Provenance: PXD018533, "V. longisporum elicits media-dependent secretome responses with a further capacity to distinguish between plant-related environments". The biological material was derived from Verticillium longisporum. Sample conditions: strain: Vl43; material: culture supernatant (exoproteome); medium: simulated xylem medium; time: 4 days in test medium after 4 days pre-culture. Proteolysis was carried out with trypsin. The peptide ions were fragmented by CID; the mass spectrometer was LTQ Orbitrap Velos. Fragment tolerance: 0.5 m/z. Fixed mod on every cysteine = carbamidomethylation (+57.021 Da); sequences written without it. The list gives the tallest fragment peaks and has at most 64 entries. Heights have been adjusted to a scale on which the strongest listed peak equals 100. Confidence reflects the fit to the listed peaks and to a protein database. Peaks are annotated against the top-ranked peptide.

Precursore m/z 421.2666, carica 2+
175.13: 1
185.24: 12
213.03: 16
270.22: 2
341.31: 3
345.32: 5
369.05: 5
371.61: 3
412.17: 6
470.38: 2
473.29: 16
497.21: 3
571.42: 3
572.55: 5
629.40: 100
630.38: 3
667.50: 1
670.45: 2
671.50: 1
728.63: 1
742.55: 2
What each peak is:
175.13 y1
345.32 y3
473.29 y4
572.55 y5
629.40 y6
371.61 y7++
213.03 b2
369.05 b4
497.21 b5
667.50 b7
185.24 a2
341.31 a4
412.17 prec-H2O++
630.38 y6 M+1
Leading candidate: VIGVQGLR (prob. 99%)
Modifications: none
Elemental formula: C37H68N12O10
Monoisotopic mass: 840.5181 Da
Error: +0.6 ppm
Share of listed intensity explained: 94%
Cleavages seen: 6 of 7